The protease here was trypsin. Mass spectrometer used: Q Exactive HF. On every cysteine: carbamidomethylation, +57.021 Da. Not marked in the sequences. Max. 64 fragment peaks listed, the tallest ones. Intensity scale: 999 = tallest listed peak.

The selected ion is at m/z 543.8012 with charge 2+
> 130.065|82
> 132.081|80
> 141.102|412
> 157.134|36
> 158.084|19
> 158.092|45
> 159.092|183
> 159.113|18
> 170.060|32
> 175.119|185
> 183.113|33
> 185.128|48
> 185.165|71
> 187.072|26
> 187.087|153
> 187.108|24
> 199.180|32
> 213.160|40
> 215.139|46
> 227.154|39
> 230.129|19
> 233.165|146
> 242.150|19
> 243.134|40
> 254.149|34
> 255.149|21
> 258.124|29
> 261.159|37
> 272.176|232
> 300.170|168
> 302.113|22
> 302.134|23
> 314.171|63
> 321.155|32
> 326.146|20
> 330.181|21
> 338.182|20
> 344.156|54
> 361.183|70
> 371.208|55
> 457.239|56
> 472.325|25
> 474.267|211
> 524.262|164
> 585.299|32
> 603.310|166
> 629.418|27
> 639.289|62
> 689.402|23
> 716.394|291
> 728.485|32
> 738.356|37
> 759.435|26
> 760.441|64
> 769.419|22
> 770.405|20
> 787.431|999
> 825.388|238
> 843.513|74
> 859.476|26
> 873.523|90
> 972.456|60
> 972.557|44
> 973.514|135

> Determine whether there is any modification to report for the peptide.
No, none.

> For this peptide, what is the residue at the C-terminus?
It is arginine (R).

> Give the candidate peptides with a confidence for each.
1) LWALEIGER	firm

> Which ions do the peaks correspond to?
y1 = 175.119; y3 = 361.183; y4 = 474.267; y5 = 603.310; y6 = 716.394; y7 = 787.431; y8 = 973.514; b2 = 300.170; b3 = 371.208; y1-NH3 = 158.092; y3-NH3 = 344.156; y4-NH3 = 457.239; y5-H2O = 585.299; y7-H2O = 769.419; y7-NH3 = 770.405; a2 = 272.176; internal AL-CO = 157.134; internal AL = 185.128; internal GE = 187.072; internal LE-CO = 215.139; internal WA-CO = 230.129; internal LE = 243.134; internal WA = 258.124; internal ALE = 314.171; immonium W = 159.092
Probable second peptide in the scan: LFSVDWYR, charge 2, m/z 543.27; its peaks: b2 = 261.159; y2 = 338.182; y3 = 524.262; y4 = 639.289; y5 = 738.356; y6 = 825.388; y7 = 972.456